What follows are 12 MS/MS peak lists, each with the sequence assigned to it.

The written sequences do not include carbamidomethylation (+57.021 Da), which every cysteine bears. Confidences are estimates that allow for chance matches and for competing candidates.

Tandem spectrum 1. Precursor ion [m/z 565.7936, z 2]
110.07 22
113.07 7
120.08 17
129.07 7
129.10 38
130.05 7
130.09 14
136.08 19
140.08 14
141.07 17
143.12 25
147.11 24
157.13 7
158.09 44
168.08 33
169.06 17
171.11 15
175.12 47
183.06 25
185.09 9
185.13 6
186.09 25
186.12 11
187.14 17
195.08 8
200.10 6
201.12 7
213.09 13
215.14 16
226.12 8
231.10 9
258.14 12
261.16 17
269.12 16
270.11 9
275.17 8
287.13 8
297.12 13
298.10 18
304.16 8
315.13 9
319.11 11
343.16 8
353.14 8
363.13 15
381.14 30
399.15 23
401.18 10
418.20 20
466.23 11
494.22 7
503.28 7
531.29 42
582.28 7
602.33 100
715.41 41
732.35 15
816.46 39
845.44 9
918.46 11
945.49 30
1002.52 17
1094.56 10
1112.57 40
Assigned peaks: 175.12 [y1 +R], 304.16 [y2 +E], 418.20 [y3 +N], 531.29 [y4 +L], 602.33 [y5 +A], 715.41 [y6 +L], 816.46 [y7 +T], 945.49 [y8 +E], 1002.52 [y9 +G], 186.09 [b2 +QG], 315.13 [b3 +E], 401.18 [y3-17], 168.08 [b2-18], 169.06 [b2-17], 297.12 [b3-18], 298.10 [b3-17], 399.15 [b4-17], 582.28 [b6-18], 158.09 [a2], 287.13 [a3], 157.13 [int LA-28], 185.13 [int LA], 187.14 [int TL-28], 213.09 [int ET-18], 215.14 [int TL], 231.10 [int ET]
ID: QGETLALNER
Certainty: 0.99
Runners-up: none found
Elemental formula: C46H79N15O18
Cleavages seen: 9 of 9

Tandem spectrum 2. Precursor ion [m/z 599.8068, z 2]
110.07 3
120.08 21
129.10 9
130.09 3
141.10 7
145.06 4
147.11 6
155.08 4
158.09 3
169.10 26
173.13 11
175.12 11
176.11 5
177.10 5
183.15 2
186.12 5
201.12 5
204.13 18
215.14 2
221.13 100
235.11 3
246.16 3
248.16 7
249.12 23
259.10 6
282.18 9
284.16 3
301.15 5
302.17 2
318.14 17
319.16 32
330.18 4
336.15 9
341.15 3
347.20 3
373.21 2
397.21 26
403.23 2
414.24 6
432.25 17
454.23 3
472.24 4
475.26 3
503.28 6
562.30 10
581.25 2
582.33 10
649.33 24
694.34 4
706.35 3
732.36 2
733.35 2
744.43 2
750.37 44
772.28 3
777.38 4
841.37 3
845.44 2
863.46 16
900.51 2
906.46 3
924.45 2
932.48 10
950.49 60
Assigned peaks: 175.12 [y1 +R], 246.16 [y2 +A], 347.20 [y3 +T], 475.26 [y4 +Q], 562.30 [y5 +S], 649.33 [y6 +S], 750.37 [y7 +T], 863.46 [y8 +L], 950.49 [y9 +S], 249.12 [b2 +TF], 336.15 [b3 +S], 158.09 [y1-17], 330.18 [y3-17], 732.36 [y7-18], 733.35 [y7-17], 845.44 [y8-18], 932.48 [y9-18], 318.14 [b3-18], 706.35 [b7-18], 221.13 [a2], 173.13 [int SL-28], 201.12 [int SL], 215.14 [int LT], 235.11 [int FS], 284.16 [int SLT-18], 301.15 [int QTA], 302.17 [int SLT], 120.08 [imm F]
ID: TFSLTSSQTAR
Certainty: 0.99
Runners-up: none found
Elemental formula: C50H83N15O19
Cleavages seen: 9 of 10

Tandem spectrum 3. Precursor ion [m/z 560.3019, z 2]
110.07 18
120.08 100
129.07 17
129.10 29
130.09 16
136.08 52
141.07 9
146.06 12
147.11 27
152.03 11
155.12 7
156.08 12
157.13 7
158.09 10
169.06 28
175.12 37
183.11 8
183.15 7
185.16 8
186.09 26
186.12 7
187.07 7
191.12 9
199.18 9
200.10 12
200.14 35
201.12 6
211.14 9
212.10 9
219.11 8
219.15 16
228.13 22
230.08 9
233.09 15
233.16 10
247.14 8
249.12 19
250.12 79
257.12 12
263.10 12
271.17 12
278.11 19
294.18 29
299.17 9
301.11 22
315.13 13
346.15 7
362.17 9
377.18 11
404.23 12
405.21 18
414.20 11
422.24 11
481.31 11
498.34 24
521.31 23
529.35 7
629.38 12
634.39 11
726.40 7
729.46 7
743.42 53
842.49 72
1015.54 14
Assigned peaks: 175.12 [y1 +R], 498.34 [y4 +PII], 629.38 [y5 +M], 743.42 [y6 +N], 842.49 [y7 +V], 278.11 [b2 +NY], 377.18 [b3 +V], 158.09 [y1-17], 271.17 [y2-17], 481.31 [y4-17], 726.40 [y6-17], 250.12 [a2], 136.08 [imm Y]
ID: NYVNMPIIR
Certainty: 0.99
Runners-up: none found
Elemental formula: C50H82N14O13S
Cleavages seen: 5 of 8

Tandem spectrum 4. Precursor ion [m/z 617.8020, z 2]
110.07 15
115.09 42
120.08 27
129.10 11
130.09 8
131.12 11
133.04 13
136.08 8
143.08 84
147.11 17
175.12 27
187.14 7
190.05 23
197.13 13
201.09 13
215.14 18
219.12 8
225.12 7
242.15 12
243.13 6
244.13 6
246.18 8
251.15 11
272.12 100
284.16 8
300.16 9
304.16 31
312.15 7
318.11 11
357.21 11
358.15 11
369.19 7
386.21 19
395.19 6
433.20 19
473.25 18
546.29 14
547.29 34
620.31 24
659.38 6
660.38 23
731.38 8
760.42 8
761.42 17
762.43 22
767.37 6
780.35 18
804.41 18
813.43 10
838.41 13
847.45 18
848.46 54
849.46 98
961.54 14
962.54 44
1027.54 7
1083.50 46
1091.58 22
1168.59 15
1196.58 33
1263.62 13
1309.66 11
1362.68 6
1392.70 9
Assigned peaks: 147.11 [y1 +K], 246.18 [y2 +V], 804.41 [y7], 190.05 [b1 +[Acetyl]-M[Oxidation]], 318.11 [b2 +Q], 129.10 [y1-18], 130.09 [y1-17], 1027.54 [y9-18]
ID: [Acetyl]-M[Oxidation]QLSEIDNVK
Certainty: 0.90
Runners-up: none found
Elemental formula: C51H87N13O20S
Cleavages seen: 5 of 9
Protein match: Nucleolar protein 10 isoform X10 (LOC118273387, A0A9R0DMC6)
Taxon: Spodoptera frugiperda

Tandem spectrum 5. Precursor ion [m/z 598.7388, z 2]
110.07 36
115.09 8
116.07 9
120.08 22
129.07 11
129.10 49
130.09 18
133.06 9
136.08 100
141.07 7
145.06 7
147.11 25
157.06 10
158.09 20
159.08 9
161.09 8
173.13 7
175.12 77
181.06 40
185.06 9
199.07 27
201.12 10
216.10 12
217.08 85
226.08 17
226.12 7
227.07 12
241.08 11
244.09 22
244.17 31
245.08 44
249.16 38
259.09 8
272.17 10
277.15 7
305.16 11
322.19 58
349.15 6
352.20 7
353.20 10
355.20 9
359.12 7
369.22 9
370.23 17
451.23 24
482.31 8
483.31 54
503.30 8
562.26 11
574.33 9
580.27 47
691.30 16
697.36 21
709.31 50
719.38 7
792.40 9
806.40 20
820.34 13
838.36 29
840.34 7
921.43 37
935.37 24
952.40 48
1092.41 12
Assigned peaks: 175.12 [y1 +R], 322.19 [y2 +F], 451.23 [y3 +E], 580.27 [y4 +E], 709.31 [y5 +E], 838.36 [y6 +E], 952.40 [y7 +N], 245.08 [b2 +DE], 359.12 [b3 +N], 158.09 [y1-17], 305.16 [y2-17], 562.26 [y4-18], 691.30 [y5-18], 820.34 [y6-18], 935.37 [y7-17], 227.07 [b2-18], 217.08 [a2], 216.10 [int EN-28], 226.08 [int EN-18], 241.08 [int EE-18], 244.09 [int EN], 259.09 [int EE], 120.08 [imm F]
ID: DENEEEEFR
Certainty: 0.99
Runners-up: none found
Elemental formula: C48H69N13O23
Cleavages seen: 7 of 8
Protein match: SFRICE_004494 (SFRICE_004494, A0A2H1VKB2)
Taxon: Spodoptera frugiperda

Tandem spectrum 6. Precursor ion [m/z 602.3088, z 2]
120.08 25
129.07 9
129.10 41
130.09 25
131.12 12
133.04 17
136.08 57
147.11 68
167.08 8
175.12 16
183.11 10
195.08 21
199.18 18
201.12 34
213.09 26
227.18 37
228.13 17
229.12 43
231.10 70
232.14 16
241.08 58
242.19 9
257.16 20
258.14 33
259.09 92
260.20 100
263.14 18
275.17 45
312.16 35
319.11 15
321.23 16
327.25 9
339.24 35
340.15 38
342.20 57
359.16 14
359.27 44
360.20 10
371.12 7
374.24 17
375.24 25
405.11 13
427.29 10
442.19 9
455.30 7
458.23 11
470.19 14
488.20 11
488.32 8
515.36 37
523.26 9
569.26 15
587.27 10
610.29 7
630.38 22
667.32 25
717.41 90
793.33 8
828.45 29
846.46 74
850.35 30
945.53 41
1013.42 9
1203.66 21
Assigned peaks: 147.11 [y1 +K], 260.20 [y2 +L], 359.27 [y3 +V], 515.36 [y5 +GV], 630.38 [y6 +D], 717.41 [y7 +S], 846.46 [y8 +E], 945.53 [y9 +V], 259.09 [b2 +EE], 129.10 [y1-18], 130.09 [y1-17], 242.19 [y2-18], 828.45 [y8-18], 241.08 [b2-18], 340.15 [b3-18], 231.10 [a2], 201.12 [int EV-28], 229.12 [int EV], 359.16 [int SDGV]
ID: EEVESDGVVLK
Certainty: 0.99
Runners-up: none found
Elemental formula: C51H86N12O21
Cleavages seen: 8 of 10
Protein match: Ran-specific GTPase-activating protein (LOC118275133, A0A2H1WVM0)
Taxon: Spodoptera frugiperda

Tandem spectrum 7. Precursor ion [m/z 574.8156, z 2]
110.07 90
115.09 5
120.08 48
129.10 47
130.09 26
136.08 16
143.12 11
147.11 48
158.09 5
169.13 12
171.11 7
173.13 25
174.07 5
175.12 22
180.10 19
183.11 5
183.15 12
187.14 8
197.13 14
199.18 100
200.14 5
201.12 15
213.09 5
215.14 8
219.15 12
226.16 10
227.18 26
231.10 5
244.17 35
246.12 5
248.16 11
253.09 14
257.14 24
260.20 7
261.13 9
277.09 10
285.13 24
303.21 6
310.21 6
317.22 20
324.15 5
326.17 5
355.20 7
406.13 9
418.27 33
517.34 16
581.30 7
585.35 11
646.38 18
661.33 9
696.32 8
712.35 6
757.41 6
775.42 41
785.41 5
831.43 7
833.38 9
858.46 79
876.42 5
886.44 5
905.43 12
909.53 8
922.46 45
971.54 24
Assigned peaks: 147.11 [y1 +K], 260.20 [y2 +L], 317.22 [y3 +G], 418.27 [y4 +T], 517.34 [y5 +V], 646.38 [y6 +E], 775.42 [y7 +E], 922.46 [y8 +M[Oxidation]], 227.18 [b2 +LL], 129.10 [y1-18], 130.09 [y1-17], 757.41 [y7-18], 858.46 [y8-64], 905.43 [y8-17], 971.54 [y9-64], 310.21 [b3-64], 199.18 [a2], 406.13 [int M[Oxidation]EE]
ID: LLM[Oxidation]EEVTGLK
Certainty: 0.99
Runners-up: none found
Elemental formula: C50H89N11O17S
Cleavages seen: 8 of 9

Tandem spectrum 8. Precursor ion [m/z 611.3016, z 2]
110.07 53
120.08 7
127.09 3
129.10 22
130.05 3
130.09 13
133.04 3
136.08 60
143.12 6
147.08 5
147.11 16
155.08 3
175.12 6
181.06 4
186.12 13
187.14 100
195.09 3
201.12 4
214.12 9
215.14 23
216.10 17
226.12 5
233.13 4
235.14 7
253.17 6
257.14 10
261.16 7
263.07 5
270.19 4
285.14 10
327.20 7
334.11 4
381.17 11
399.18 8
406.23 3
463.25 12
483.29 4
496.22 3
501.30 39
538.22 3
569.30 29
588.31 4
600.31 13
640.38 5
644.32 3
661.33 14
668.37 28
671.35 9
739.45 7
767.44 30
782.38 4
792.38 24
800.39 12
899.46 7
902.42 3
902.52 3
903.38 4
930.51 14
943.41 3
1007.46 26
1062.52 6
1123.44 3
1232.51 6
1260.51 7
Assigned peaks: 147.11 [y1 +K], 501.30 [y5], 661.33 [y6 +C], 792.38 [y7 +M], 1007.46 [y9 +SQ], 215.14 [b2 +TL], 129.10 [y1-18], 130.09 [y1-17], 483.29 [y5-18], 902.42 [y8-18], 187.14 [a2], 133.04 [imm C(cam)]
ID: TLSQMCPGSLK
Certainty: 0.99
Runners-up: none found
Elemental formula: C50H88N14O17S2
Cleavages seen: 5 of 10

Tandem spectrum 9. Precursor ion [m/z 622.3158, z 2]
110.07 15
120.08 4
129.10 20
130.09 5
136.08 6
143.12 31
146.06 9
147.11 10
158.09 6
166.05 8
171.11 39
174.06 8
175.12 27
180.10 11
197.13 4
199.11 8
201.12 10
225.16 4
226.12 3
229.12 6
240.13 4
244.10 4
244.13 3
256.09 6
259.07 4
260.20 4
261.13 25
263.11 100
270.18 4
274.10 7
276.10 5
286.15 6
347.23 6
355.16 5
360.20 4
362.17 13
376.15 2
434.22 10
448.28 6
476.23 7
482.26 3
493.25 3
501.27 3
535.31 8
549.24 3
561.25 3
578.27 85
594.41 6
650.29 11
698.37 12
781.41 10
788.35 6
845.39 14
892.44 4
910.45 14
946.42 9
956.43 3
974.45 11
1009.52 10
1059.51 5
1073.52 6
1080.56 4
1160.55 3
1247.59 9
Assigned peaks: 147.11 [y1 +K], 260.20 [y2 +L], 347.23 [y3 +S], 448.28 [y4 +T], 535.31 [y5 +S], 698.37 [y6 +Y], 974.45 [y8 +EM[Oxidation]], 1073.52 [y9 +V], 171.11 [b2 +VA], 270.18 [b3 +V], 129.10 [y1-18], 130.09 [y1-17], 781.41 [y7-64], 910.45 [y8-64], 956.43 [y8-18], 1009.52 [y9-64], 1080.56 [y10-64], 143.12 [a2], 376.15 [int VEM[Oxidation]], 136.08 [imm Y]
ID: VAVEM[Oxidation]YSTSLK
Certainty: 0.99
Runners-up: none found
Elemental formula: C54H90N12O19S
Cleavages seen: 8 of 10

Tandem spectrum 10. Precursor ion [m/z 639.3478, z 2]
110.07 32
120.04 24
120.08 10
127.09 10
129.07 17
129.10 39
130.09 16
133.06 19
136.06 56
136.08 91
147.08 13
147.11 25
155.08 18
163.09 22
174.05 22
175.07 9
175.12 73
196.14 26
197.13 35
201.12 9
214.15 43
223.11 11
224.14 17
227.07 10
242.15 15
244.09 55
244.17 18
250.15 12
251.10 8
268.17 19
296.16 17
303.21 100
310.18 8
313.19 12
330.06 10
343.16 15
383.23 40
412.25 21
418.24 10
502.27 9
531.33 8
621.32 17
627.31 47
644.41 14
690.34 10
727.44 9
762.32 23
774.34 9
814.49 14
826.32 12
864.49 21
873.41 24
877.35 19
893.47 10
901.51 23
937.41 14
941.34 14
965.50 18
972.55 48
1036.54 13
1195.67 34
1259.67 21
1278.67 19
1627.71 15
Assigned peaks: 175.12 [y1 +R], 303.21 [y2 +K], 418.24 [y3 +D], 531.33 [y4 +L], 644.41 [y5 +L], 965.50 [y8 +SSM[Oxidation]], 1036.54 [y9 +A], 242.15 [b2 +QL], 313.19 [b3 +A], 727.44 [y6-64], 901.51 [y8-64], 972.55 [y9-64], 224.14 [b2-18], 296.16 [b3-17], 214.15 [a2]
ID: QLASSM[Oxidation]LLDKR
Certainty: 0.99
Runners-up: none found
Elemental formula: C53H96N16O18S
Cleavages seen: 7 of 10

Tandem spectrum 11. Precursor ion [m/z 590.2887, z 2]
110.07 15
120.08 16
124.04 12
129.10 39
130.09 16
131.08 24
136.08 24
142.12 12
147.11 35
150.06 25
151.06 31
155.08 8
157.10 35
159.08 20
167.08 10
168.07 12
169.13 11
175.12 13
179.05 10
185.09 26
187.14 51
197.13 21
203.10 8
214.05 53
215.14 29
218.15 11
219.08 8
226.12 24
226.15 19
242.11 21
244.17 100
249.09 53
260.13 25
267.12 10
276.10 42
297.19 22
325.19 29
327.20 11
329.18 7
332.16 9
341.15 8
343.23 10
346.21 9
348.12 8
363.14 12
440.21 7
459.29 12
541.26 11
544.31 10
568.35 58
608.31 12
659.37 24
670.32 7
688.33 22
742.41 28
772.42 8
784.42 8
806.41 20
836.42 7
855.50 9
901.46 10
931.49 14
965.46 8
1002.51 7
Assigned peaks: 147.11 [y1 +K], 244.17 [y2 +P], 343.23 [y3 +V], 568.35 [y6 +PGA], 784.42 [y8 +TD], 931.49 [y9 +F], 249.09 [b2 +TM[Oxidation]], 129.10 [y1-18], 130.09 [y1-17], 226.15 [y2-18], 185.09 [b2-64], 332.16 [b3-64], 226.12 [int PGA], 325.19 [int PGAV], 341.15 [int DPGA], 120.08 [imm F]
ID: TM[Oxidation]FTDPGAVPK
Certainty: 0.99
Runners-up: none found
Elemental formula: C52H82N12O17S
Cleavages seen: 6 of 10
Protein match: Palmitoyltransferase (LOC118265476, A0A2H1V6A9)
Taxon: Spodoptera frugiperda

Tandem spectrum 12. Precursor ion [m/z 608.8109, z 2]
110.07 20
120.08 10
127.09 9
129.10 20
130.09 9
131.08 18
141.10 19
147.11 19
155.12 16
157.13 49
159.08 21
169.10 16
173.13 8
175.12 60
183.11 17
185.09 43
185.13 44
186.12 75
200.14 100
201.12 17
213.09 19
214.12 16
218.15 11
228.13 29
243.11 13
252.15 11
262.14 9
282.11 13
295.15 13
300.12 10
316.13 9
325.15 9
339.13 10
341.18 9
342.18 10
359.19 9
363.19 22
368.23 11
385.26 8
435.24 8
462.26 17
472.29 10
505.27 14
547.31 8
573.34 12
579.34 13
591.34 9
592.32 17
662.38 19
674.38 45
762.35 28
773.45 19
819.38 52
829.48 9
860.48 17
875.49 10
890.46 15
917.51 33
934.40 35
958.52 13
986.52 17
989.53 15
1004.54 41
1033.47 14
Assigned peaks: 175.12 [y1 +R], 385.26 [y3 +PI], 472.29 [y4 +S], 573.34 [y5 +T], 674.38 [y6 +T], 773.45 [y7 +V], 860.48 [y8 +S], 917.51 [y9 +G], 1004.54 [y10 +S], 213.09 [b2 +DP], 300.12 [b3 +S], 368.23 [y3-17], 986.52 [y10-18], 282.11 [b3-18], 339.13 [b4-18], 185.09 [a2]
ID: DPSGSVTTSPIR
Certainty: 0.99
Runners-up: none found
Elemental formula: C50H85N15O20
Cleavages seen: 9 of 11

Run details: The study covers Spodoptera frugiperda and Trichoplusia ni. The proteins underwent trypsin digestion. Fragment m/z values are singly charged equivalents where a charge could be assigned, and as recorded otherwise.